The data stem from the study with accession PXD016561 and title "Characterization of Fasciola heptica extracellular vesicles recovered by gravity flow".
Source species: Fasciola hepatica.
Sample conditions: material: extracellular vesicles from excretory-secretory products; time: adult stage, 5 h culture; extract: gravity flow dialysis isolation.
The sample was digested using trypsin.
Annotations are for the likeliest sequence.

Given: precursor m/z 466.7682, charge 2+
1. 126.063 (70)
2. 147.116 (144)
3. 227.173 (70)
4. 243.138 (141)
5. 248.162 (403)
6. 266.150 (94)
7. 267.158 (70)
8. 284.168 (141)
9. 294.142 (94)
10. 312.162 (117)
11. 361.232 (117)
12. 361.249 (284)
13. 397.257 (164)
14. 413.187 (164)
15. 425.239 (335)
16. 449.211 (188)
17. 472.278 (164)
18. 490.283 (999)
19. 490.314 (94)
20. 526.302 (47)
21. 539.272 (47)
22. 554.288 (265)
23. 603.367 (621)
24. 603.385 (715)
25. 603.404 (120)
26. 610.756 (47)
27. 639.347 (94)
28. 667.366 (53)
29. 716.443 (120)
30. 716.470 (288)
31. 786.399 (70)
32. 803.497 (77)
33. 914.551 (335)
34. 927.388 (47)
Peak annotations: 248.162 -> y_2 +TK; 361.249 -> y_3 +L; 490.283 -> y_4 +E; 603.367 -> y_5 +L; 716.443 -> y_6 +I; 803.497 -> y_7 +S; 472.278 -> y_4-H2O; 425.239 -> b_4-H2O; 554.288 -> b_5-H2O; 667.366 -> b_6-H2O; 227.173 -> IL internal
Best match: ESILELTK
Assignment confidence: 99%
Modifications: none | Elemental formula: C41H73N9O15 | Precursor error: -0.8 ppm | Share of listed intensity explained: 50% | Bond coverage: 6 of 7 | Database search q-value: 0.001 | Protein's organism: Fasciola hepatica | Measured neutral mass: 931.522 Da